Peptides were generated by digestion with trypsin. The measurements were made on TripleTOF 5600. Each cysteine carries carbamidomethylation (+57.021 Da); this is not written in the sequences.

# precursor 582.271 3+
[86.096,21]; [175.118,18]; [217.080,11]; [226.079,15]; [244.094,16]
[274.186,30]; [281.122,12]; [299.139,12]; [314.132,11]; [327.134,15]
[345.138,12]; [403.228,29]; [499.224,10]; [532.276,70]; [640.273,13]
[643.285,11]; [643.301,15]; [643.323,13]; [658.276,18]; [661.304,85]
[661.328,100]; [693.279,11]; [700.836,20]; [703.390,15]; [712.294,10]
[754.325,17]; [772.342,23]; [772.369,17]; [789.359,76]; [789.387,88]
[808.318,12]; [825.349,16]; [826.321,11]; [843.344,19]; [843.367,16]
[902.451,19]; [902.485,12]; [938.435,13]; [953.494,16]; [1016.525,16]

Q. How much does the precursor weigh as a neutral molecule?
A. 1743.791 Da, the result of (m/z minus 1.00728) times 3.

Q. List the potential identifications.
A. ENTPSEANLQEEEVR (confidence 99%)

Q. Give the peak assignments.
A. {"789.387": "y6+", "661.304": "y5+", "532.276": "y4+", "274.186": "y2+", "403.228": "y3+", "772.342": "y6-NH3+", "86.096": "imm. L/I", "700.836": "y12++", "902.451": "y7+", "843.344": "b8+", "658.276": "b6+", "175.118": "y1+", "244.094": "b2+", "825.349": "b8-H2O+", "327.134": "b3-H2O+", "226.079": "b2-H2O+", "643.301": "y5-H2O+", "938.435": "b9-H2O+", "345.138": "b3+", "826.321": "b8-NH3+", "314.132": "internal-PSE", "217.080": "internal-SE"}

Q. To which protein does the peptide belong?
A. RNA-binding protein with multiple splicing (RBPMS, Q93062), residues 10 to 24.

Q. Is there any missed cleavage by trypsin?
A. No.

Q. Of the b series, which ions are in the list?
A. b2, b3, b6 and b8.

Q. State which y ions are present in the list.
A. y1, y2, y3, y4, y5, y6, y7 and y12.